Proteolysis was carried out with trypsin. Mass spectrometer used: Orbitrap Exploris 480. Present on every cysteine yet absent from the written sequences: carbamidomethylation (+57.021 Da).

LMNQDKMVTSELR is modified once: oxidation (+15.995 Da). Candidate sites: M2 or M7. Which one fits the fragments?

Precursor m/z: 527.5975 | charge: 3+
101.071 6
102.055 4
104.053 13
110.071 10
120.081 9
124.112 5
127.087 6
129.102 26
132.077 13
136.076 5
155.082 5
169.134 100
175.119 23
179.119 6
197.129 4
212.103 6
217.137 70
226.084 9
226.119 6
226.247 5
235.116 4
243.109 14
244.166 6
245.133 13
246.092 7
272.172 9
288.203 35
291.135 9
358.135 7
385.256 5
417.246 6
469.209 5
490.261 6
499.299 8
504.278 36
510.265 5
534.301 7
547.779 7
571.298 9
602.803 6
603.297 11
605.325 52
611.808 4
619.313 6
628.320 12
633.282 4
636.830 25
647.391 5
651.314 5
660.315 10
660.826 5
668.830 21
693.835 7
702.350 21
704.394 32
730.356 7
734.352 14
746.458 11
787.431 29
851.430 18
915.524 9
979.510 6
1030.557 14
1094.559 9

Site = M7; peptide = LMNQDKM[Oxidation]VTSELR. Ion(s) b2 at 245.133, y11^2+ at 668.830 and y7 at 851.430: match for M7, no match for M2.

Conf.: 99%
Marked peaks: 101.071 -> Q immonium | 102.055 -> E immonium | 104.053 -> M immonium | 175.119 -> y1 | 217.137 -> a2 | 243.109 -> internal NQ | 245.133 -> b2 | 246.092 -> internal MN | 288.203 -> y2 | 358.135 -> internal NQD | 417.246 -> y3 | 490.261 -> y8^2+ | 504.278 -> y4 | 547.779 -> y9^2+ | 602.803 -> y10-H2O^2+ | 603.297 -> y10-NH3^2+ | 605.325 -> y5 | 611.808 -> y10^2+ | 636.830 -> y11-CH4SO^2+ | 660.315 -> y11-NH3^2+ | 668.830 -> y11^2+ | 702.350 -> y12-CH4SO^2+ | 704.394 -> y6 | 730.356 -> b6 | 734.352 -> y12^2+ | 787.431 -> y7-CH4SO | 851.430 -> y7 | 915.524 -> y8-CH4SO | 1030.557 -> y9-CH4SO | 1094.559 -> y9